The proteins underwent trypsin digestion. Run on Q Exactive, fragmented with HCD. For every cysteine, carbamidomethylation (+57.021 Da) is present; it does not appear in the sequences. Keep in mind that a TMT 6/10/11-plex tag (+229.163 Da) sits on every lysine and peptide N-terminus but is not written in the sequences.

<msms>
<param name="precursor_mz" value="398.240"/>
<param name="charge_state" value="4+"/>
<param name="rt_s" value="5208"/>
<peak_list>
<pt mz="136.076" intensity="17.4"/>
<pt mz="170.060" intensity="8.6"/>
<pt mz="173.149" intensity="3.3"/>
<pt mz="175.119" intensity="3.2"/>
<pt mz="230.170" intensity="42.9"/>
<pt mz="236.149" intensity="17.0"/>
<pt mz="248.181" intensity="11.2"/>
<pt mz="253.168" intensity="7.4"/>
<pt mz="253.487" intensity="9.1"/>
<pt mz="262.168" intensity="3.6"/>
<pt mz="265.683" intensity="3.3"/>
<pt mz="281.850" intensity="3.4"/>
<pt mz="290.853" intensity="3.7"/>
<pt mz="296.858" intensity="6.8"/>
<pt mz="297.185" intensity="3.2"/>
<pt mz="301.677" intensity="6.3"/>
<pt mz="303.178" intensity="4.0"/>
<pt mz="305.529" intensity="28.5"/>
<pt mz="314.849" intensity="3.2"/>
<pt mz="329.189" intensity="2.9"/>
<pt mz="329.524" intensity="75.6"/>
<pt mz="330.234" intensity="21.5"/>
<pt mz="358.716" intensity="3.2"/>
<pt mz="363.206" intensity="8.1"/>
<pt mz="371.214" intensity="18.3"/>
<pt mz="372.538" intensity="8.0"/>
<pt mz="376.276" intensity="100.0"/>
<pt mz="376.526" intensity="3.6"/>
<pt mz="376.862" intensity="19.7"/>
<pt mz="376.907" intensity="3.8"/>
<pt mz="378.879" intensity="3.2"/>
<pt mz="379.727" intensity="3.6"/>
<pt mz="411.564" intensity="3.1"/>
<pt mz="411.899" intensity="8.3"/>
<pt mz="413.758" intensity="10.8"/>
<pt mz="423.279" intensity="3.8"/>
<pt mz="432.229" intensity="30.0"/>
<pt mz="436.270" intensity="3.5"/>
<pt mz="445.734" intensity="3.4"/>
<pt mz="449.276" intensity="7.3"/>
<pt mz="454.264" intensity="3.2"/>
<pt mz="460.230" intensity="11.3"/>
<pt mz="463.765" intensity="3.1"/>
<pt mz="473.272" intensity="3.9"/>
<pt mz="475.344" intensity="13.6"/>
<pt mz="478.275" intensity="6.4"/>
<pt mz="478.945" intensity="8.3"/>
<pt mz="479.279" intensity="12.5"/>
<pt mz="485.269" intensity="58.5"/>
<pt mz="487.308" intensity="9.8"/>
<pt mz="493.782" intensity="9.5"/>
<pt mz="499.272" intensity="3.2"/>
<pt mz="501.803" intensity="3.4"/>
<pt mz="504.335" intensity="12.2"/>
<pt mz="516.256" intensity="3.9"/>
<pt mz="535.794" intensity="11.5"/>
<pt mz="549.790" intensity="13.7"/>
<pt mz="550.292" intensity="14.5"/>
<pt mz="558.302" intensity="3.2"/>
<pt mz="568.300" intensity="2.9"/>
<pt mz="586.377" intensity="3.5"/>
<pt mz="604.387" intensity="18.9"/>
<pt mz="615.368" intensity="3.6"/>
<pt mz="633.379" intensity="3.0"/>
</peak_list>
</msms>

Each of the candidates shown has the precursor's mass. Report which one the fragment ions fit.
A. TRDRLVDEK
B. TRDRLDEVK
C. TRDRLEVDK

Best fit: B

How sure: 98%
Explained peaks:
230.17 cleaved tag
253.49 b4(3+)
301.68 b3(2+)
329.52 b6(3+)
371.21 b4-17(2+)
372.54 b7(3+)
376.28 y1
379.73 b4(2+)
436.27 b5(2+)
475.34 y2
485.27 b6-17(2+)
493.78 b6(2+)
549.79 b7-17(2+)
550.29 b7-17(2+) isotope
558.30 b7(2+)
586.38 y3-18
604.39 y3